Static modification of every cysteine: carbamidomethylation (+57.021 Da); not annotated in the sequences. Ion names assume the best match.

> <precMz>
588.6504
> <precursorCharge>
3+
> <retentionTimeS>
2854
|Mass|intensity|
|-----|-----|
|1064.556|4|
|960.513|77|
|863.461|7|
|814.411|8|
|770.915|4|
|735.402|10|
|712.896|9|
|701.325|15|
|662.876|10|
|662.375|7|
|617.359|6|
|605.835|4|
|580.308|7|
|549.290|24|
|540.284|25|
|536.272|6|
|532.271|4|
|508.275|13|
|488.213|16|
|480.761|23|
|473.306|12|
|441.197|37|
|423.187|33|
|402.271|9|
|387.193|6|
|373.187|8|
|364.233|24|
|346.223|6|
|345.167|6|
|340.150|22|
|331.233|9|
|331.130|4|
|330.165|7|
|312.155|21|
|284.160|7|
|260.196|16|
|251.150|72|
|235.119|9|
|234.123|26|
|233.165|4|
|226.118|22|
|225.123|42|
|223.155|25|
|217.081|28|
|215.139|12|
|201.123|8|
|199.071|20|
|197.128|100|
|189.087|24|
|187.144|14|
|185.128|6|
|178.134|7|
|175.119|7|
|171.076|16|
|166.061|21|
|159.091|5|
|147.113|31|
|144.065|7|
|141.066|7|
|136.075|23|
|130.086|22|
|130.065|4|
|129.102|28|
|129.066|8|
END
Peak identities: 129.102 is y1-H2O, 130.086 is y1-NH3, 147.113 is y1, 185.128 is int AL, 187.144 is int TL-CO, 189.087 is int DT-CO, 197.128 is a2, 199.071 is int DT-H2O, 215.139 is int TL, 217.081 is int DT, 223.155 is int LH-CO, 225.123 is b2, 226.118 is int PQ, 235.119 is int HP, 251.150 is int LH, 260.196 is y2, 312.155 is a3, 330.165 is int LDT, 331.233 is y3, 340.150 is b3, 364.233 is int LLH, 373.187 is int PQF, 402.271 is y4, 423.187 is b4-H2O, 441.197 is b4, 473.306 is y5, 480.761 is y9++, 488.213 is int PQFD, 536.272 is b5-H2O, 540.284 is y10-H2O++, 549.290 is y10++, 605.835 is y11++, 662.375 is y12++, 662.876 is y12++ iso1, 712.896 is y13++, 735.402 is y7, 863.461 is y8, 960.513 is y9
Plausible peptides:
#1 [Gln->pyro-Glu]-QLDTLLHPQFDAAALK, 0.99
Molecular formula: C81H126N20O24 | Share of listed intensity explained: 79% | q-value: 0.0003

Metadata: The protein sample was treated with trypsin for digestion. Instrument and fragmentation method: Q Exactive, HCD.